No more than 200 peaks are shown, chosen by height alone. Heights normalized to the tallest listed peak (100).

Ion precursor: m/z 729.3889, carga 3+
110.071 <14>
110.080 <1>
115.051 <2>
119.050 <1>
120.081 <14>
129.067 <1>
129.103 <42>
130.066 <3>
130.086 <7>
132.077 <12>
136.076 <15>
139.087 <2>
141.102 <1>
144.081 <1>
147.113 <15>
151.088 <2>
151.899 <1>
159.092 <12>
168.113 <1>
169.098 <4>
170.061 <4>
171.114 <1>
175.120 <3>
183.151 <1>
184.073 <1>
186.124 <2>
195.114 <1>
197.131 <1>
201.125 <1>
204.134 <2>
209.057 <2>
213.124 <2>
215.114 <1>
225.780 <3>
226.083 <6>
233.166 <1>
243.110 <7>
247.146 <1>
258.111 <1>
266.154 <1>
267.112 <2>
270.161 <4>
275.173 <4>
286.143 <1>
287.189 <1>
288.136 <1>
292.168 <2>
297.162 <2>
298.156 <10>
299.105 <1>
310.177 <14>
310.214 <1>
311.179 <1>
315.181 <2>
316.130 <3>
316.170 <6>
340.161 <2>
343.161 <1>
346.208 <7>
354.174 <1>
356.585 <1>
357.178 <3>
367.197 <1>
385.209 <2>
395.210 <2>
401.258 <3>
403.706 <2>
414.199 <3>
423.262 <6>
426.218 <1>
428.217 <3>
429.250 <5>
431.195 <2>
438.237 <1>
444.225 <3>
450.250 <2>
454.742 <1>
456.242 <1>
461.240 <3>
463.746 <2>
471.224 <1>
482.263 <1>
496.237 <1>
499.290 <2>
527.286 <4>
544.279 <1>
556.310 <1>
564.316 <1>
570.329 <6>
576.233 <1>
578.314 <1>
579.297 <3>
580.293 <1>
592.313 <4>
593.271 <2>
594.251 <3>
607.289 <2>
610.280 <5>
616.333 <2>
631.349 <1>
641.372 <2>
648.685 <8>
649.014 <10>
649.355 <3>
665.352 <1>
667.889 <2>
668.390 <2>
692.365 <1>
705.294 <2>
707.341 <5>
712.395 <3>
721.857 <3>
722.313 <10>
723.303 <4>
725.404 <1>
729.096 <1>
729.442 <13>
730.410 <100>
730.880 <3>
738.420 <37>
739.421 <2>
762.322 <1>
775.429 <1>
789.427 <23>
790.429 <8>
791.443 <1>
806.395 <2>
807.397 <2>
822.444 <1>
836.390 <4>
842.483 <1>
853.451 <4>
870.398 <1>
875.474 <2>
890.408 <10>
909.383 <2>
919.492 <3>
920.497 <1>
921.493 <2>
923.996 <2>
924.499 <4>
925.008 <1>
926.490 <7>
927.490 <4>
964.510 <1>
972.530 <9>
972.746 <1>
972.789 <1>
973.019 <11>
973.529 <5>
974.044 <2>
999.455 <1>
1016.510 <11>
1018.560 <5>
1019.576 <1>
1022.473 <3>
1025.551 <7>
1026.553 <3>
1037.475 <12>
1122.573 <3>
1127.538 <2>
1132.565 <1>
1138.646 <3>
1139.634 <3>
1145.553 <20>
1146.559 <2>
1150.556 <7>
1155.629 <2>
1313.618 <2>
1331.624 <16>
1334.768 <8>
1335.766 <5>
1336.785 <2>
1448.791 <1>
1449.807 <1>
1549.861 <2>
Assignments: 175.120 y1 +R, 450.250 y4 +FAG, 579.297 y5 +E, 692.365 y6 +L, 789.427 y7 +P, 395.210 y7(2+), 926.490 y8 +H, 463.746 y8(2+), 1025.551 y9 +V, 1138.646 y10 +I, 1334.768 y12 +PV, 667.889 y12(2+), 1448.791 y13 +N, 1549.861 y14 +T, 775.429 y14(2+), 875.474 y16(2+) +AE, 923.996 y17(2+) +P, 616.333 y17(3+), 972.530 y18(2+) +P, 648.685 y18(3+), 243.110 b2 +NQ, 340.161 b3 +P, 454.742 y8-18(2+), 226.083 b2-17, 215.114 a2, 266.154 int(PPA), 310.214 int(PVI), 461.240 int(LEFA), 110.071 imm(H), 120.081 imm(F), 649.014 y18(3+) isotope, 668.390 y12(2+) isotope, 790.429 y7 isotope, 924.499 y17(2+) isotope, 925.008 y17(2+) 2nd isotope, 927.490 y8 isotope, 1026.553 y9 isotope, 1335.766 y12 isotope
Top candidate: NQPPAETNPVIVHPLEFAGR
Posterior probability: 90%
Lower-ranked matches: none in contention
PTMs: none
Chemical formula: C98H152N28O29
Calculated mass: 2185.1280 Da
Precursor mass error: +7.7 ppm
Order not shown by the fragments: N1-Q2, A5-E6, P9-V10, F17-G19

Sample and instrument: Protease used: trypsin. Fragmentation by HCD.